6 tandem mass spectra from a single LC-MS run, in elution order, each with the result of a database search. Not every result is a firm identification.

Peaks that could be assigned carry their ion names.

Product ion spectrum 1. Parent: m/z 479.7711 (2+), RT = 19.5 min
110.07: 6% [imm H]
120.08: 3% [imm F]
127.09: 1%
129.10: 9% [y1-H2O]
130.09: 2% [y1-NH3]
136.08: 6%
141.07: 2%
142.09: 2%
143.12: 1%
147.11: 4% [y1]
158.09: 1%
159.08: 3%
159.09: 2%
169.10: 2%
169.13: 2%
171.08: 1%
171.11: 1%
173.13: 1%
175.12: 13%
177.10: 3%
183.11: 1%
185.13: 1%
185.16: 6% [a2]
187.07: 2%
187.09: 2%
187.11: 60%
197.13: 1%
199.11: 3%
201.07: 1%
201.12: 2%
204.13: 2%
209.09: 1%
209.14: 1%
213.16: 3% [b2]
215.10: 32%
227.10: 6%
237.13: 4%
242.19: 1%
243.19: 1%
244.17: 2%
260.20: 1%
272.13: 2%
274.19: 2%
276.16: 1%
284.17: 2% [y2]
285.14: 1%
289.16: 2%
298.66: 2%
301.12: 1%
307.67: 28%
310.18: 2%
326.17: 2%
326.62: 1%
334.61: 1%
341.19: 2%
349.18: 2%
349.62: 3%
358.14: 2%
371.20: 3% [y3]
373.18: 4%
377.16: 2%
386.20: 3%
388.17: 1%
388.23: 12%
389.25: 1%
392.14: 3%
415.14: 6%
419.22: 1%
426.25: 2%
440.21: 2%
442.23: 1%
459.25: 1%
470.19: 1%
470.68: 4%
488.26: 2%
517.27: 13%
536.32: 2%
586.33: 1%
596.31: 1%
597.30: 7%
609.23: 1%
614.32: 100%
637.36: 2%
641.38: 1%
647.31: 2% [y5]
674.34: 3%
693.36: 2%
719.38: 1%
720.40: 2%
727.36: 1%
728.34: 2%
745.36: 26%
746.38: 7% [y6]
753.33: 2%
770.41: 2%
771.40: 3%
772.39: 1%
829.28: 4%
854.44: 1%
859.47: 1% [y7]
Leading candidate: VLVEFSHK (confidence 0.75) or none of these (confidence 0.25)
Observed mass: 957.528 Da

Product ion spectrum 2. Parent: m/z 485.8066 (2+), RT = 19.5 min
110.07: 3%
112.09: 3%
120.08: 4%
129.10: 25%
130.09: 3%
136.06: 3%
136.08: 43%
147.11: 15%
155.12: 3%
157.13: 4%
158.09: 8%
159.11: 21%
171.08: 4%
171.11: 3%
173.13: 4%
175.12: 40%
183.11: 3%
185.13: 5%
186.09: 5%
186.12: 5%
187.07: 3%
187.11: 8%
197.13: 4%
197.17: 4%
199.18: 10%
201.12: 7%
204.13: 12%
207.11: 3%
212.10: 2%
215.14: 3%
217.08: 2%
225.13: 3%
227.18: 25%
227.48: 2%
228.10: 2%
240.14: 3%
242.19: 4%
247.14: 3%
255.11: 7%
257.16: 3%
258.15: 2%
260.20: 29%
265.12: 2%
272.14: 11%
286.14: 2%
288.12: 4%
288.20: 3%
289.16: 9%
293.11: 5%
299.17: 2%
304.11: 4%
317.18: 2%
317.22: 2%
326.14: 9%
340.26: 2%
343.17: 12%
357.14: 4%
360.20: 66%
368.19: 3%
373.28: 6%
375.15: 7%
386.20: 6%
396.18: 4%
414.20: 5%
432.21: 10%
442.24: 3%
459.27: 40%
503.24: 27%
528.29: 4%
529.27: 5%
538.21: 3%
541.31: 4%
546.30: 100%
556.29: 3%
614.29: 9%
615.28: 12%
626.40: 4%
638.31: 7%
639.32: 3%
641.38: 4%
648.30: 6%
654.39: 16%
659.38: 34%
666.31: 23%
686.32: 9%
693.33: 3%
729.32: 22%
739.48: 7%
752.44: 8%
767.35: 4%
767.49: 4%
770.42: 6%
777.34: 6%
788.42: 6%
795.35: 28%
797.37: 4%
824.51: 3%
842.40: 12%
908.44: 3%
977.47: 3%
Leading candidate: no reliable match
Observed mass: 969.599 Da

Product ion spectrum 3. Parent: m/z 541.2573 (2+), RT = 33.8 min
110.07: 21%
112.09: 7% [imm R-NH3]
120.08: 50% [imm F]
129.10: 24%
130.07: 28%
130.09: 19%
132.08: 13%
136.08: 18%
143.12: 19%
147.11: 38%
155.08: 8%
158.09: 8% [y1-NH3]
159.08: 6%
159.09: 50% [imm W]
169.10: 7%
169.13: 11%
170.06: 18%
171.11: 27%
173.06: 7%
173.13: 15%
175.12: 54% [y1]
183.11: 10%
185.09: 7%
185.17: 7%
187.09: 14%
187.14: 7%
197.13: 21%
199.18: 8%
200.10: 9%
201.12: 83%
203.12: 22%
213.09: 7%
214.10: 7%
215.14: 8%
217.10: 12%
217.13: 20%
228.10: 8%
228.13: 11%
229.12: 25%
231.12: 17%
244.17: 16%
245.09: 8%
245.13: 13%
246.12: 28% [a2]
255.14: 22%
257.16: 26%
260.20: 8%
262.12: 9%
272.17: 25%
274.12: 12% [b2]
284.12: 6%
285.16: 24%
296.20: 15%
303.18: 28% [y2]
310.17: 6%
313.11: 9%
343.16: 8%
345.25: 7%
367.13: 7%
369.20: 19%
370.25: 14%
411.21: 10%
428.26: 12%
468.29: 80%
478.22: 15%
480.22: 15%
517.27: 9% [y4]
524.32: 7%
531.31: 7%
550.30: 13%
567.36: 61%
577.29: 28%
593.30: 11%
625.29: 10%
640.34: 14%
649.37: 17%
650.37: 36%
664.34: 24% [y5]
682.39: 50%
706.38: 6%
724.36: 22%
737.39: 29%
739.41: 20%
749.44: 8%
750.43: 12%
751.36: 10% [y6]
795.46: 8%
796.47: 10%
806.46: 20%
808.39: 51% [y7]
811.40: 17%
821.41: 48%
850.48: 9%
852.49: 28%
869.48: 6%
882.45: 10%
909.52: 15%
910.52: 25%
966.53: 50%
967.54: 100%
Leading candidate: SWGSFVDQR (confidence 0.90)
Elemental formula: C48H68N14O15 | Observed mass: 1080.500 Da
Another precursor seems to contribute: IGGGIDVPVPR, charge 2, m/z 540.31; its peaks: 171.11 is b2 | 228.13 is b3 | 272.17 is y2 | 285.16 is b4 | 468.29 is y4 | 567.36 is y5 | 682.39 is y6 | 852.49 is y8 | 909.52 is y9 | 966.53 is y10

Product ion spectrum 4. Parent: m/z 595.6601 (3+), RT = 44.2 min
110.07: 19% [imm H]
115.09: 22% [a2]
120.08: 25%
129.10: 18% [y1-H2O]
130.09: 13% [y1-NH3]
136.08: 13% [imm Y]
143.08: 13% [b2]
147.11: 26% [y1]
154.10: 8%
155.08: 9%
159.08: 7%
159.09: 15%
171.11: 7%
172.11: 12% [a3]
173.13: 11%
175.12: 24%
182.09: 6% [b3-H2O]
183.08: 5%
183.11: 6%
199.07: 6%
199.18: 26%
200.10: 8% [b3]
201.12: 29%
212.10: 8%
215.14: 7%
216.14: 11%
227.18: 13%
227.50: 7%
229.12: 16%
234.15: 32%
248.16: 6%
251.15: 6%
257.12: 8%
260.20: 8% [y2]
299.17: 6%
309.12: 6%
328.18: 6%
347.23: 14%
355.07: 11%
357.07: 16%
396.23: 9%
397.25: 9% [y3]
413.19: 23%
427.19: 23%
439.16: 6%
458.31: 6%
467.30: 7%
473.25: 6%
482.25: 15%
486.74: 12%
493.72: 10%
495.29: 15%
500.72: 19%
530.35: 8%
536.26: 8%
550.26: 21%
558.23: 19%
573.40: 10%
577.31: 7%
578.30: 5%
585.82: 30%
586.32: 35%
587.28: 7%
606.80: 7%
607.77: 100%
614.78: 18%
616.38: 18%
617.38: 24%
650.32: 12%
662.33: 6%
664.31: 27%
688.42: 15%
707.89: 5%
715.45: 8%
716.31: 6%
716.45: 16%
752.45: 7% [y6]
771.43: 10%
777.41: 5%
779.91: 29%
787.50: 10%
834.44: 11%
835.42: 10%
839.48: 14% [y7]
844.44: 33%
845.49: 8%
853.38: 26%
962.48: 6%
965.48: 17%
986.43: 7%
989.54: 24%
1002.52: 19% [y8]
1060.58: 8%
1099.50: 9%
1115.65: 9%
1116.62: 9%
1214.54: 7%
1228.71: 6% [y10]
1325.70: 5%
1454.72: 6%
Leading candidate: AAGTAGQLLYSNLQHLK (confidence 0.90)
Elemental formula: C79H129N23O24 | Observed mass: 1783.958 Da

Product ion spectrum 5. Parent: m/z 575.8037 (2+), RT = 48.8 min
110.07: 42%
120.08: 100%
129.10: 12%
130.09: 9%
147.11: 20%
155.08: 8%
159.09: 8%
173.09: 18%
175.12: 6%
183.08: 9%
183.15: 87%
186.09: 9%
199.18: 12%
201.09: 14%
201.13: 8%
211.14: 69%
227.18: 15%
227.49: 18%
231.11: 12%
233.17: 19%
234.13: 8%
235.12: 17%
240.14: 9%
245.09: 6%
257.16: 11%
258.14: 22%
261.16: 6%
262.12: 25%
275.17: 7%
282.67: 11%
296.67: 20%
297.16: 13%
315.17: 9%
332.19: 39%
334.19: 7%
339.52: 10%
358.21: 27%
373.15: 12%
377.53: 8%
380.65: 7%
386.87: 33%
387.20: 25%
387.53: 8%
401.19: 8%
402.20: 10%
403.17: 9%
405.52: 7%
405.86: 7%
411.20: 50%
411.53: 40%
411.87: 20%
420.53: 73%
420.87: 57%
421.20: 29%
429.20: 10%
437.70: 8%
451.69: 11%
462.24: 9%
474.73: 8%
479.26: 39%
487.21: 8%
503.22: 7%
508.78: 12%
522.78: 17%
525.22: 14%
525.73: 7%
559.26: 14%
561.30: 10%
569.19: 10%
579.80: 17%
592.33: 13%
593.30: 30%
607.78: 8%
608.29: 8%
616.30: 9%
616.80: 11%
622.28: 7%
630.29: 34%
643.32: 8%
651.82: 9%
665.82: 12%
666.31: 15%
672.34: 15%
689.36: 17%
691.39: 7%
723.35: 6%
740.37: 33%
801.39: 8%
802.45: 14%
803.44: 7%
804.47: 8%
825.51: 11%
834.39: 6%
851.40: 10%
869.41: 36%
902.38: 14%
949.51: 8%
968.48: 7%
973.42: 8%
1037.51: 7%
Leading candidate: no reliable match
Observed mass: 1149.593 Da

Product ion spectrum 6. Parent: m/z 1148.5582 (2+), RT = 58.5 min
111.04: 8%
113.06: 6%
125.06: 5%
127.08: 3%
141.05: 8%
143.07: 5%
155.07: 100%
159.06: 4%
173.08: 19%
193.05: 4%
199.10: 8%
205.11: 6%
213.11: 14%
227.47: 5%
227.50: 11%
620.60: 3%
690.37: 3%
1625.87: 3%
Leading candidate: no reliable match
Observed mass: 2295.102 Da

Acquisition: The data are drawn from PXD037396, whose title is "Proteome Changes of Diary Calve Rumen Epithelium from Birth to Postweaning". The sample was prepared from Bos taurus. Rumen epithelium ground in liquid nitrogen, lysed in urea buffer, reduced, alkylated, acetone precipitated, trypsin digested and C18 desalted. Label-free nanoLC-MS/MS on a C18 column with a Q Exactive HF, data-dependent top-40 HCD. Experimental condition: strain: Holstein; material: rumen epithelium. The proteins had been digested by trypsin. The fragmentation method was HCD, and the measurements were made on Q Exactive HF.